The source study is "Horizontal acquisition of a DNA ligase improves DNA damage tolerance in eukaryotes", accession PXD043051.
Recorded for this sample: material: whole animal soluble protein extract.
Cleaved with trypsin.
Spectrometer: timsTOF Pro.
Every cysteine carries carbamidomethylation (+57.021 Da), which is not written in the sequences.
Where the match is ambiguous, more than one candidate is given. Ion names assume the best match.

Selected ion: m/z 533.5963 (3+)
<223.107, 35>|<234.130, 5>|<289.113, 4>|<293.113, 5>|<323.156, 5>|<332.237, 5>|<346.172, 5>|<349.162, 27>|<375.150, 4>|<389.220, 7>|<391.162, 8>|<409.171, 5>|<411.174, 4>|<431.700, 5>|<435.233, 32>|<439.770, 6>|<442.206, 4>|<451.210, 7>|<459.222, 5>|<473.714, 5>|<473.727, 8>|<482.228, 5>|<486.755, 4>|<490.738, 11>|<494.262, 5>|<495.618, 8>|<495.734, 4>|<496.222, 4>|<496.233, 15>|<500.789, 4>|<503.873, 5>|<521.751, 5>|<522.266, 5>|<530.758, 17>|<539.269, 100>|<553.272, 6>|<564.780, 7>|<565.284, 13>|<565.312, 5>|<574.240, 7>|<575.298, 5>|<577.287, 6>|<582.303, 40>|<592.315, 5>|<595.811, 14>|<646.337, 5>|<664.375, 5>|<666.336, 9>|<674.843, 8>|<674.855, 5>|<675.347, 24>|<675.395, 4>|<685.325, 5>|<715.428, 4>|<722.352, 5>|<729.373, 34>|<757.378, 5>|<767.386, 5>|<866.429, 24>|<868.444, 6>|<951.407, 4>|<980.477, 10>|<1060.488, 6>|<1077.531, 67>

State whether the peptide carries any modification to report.
No.

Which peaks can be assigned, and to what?
y3 at 435.233; y4 at 582.303; y5 at 729.373; y6 at 866.429; y7 at 980.477; y7(2+) at 490.738; y8 at 1077.531; y8(2+) at 539.269; y9(2+) at 595.811; y10(2+) at 646.337; y11(2+) at 674.843; b4 at 409.171; y4-NH3 at 565.284; y7-NH3(2+) at 482.228; y8-NH3 at 1060.488; y8-NH3(2+) at 530.758; y11-NH3(2+) at 666.336; b4-H2O at 391.162; a2 at 223.107; int PNH at 349.162; int PNHF at 496.233

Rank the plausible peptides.
1) SYGTIPNHFFPYR | confident

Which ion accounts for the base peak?
Identity of m/z 539.269: y8(2+) - the last 8 residues (PNHFFPYR), charge 2+.